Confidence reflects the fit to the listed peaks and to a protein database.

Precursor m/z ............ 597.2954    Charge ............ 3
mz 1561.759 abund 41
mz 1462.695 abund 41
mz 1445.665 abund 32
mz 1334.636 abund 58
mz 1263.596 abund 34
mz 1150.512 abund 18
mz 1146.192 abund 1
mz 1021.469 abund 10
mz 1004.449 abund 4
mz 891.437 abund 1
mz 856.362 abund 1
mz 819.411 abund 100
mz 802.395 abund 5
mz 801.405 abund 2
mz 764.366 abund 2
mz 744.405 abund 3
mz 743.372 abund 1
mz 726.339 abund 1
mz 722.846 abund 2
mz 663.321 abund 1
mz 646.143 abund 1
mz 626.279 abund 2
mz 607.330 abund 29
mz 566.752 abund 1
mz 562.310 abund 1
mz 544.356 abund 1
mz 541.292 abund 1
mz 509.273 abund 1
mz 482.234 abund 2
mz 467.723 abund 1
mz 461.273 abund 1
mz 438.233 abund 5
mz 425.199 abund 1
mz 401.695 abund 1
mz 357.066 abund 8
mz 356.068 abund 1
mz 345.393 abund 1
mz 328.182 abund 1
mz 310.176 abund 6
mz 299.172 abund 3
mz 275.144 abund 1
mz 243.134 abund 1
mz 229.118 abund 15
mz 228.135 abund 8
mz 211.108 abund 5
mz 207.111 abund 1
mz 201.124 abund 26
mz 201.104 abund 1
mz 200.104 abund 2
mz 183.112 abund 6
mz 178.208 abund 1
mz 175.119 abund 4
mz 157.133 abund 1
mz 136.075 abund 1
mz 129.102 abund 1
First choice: EVVQALESDPDFRER [high, 99%]
Calculated monoisotopic mass: 1788.8642 Da | Precursor mass error: +0.1 ppm | Matched intensity: 90% | Cleavages seen: 10 of 14 | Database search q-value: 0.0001 | Neutral mass: 1788.864 Da | Residues the ladder does not order: E1-V2, P10-D11, F12-E14
Identified fragments: 175.119 (y1+), 200.104 (QA internal), 201.124 (a2+), 211.108 (b2-H2O+), 228.135 (VQ internal), 229.118 (b2+), 243.134 (LE internal), 299.172 (VQA internal), 310.176 (b3-H2O+), 401.695 (y6-NH3++), 438.233 (b4-H2O+), 467.723 (y7++), 509.273 (b5-H2O+), 566.752 (y9-H2O++), 607.330 (y4+), 722.846 (y12-H2O++), 801.405 (y6-H2O+), 819.411 (y6+), 1004.449 (y8-NH3+), 1021.469 (y8+), 1150.512 (y9+), 1263.596 (y10+), 1334.636 (y11+), 1445.665 (y12-NH3+), 1462.695 (y12+), 1561.759 (y13+)

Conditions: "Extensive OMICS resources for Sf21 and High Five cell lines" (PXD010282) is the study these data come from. Species in the dataset: Spodoptera frugiperda and Trichoplusia ni. Recorded for this sample: strain: High Five; material: cells; extract: tryptic peptides, high pH reversed-phase prefractionated; method: MaxQuant Andromeda peak list, HCD FTMS. Proteolysis: trypsin. Processing: isotope clusters collapsed and converted to charge 1; other peaks left as measured.